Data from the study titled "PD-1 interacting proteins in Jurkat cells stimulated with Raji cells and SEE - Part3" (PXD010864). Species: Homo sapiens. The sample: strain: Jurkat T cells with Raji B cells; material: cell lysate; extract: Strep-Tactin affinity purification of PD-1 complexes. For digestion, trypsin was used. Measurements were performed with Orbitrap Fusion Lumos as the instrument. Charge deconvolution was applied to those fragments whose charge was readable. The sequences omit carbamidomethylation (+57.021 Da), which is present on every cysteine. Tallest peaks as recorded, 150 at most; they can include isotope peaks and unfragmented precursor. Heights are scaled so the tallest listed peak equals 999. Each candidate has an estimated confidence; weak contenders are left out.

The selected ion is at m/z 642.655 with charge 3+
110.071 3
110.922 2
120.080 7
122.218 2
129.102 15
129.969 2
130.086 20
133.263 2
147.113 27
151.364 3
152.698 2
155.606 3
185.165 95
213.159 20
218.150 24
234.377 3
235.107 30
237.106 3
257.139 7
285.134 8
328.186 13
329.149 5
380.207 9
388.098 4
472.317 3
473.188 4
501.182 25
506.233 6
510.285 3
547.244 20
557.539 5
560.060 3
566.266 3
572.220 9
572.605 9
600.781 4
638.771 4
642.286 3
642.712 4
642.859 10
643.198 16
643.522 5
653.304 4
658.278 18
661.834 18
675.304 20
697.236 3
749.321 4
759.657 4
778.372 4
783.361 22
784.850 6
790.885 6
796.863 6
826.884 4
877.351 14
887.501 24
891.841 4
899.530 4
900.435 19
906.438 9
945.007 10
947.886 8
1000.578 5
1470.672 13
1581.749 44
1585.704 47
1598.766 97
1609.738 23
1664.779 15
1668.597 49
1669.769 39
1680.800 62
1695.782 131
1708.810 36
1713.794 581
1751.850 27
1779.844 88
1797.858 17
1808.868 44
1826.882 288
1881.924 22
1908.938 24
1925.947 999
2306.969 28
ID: VLDFEHFLPMLQTVAK and a calcium ion in place of two protons (+37.947 Da), position not fixed by the fragments (uncertain, 40%); else something unlisted (uncertain, 60%)
Neutral mass: 1924.943 Da
Peak annotations:
- immonium H, 110.07
- immonium F, 120.08
- y1-H2O, 129.10
- y1-NH3, 130.09
- y1, 147.11
- a2, 185.17
- b2, 213.16
- y2, 218.15
- int HF-CO, 257.14
- int HF, 285.13
- b3, 328.19
- y13-H2O++, 790.89
- b13-NH3++, 796.86
- y8, 887.50
- y9, 1000.58
- y13-NH3, 1581.75
- y13, 1598.77
- b13, 1609.74
- y14-H2O, 1695.78
- b14, 1708.81
- y14, 1713.79
- a15, 1751.85
- b15, 1779.84
- y15-H2O, 1808.87
- y15, 1826.88
- p, 1925.95